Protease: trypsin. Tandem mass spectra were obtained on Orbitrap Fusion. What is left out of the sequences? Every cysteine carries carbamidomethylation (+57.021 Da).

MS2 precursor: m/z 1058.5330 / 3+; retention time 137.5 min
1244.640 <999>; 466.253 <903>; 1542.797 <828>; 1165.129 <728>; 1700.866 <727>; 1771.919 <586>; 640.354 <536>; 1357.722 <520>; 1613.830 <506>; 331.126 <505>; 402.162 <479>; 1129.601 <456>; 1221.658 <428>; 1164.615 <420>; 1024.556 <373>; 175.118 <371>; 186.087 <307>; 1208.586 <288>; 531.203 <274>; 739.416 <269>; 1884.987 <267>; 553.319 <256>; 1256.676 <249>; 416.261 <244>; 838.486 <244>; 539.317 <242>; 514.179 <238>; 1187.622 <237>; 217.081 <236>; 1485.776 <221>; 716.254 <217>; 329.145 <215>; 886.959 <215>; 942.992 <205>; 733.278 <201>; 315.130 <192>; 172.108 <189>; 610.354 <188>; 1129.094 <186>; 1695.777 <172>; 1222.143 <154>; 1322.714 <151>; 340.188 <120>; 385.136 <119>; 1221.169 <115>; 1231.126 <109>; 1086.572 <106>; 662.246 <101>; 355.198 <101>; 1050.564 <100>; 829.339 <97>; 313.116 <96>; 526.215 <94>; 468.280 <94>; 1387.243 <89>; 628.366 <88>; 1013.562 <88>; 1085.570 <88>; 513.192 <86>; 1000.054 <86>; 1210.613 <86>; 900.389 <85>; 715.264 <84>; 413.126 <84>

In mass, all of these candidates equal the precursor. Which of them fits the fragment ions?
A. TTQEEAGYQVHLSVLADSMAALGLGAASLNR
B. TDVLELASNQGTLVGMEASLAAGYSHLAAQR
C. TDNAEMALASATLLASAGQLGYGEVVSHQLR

C, peptide TDNAEMALASATLLASAGQLGYGEVVSHQLR.

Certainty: secure
Explained peaks:
175.118,y(1)
186.087,int(NA)
217.081,b(2)
313.116,b(3)-H2O
315.130,int(NAE)
331.126,b(3)
385.136,b(4)-NH3
402.162,b(4)
416.261,y(3)
513.192,b(5)-H2O
514.179,b(5)-NH3
531.203,b(5)
553.319,y(4)
640.354,y(5)
662.246,b(6)
715.264,b(7)-H2O
716.254,b(7)-NH3
733.278,b(7)
739.416,y(6)
829.339,b(8)-NH3
838.486,y(7)
900.389,b(9)-NH3
942.992,y(18) 2+
1024.556,y(9)
1085.570,y(21) 2+
1129.094,y(22) 2+
1129.601,y(22) 2+ M+1
1164.615,y(23) 2+
1187.622,y(10)
1221.169,y(24) 2+
1244.640,y(11)
1256.676,y(25) 2+
1357.722,y(12)
1485.776,y(13)
1542.797,y(14)
1613.830,y(15)
1700.866,y(16)
1771.919,y(17)
1884.987,y(18)
Further peaks fit a co-eluting peptide: QAEVDAVPELVTLLGSDEVGPCLISDPGHR, charge 3, m/z 1058.53; its peaks: b(3) 329.145, y(4) 466.253, y(11) 1208.586, y(16) 1695.777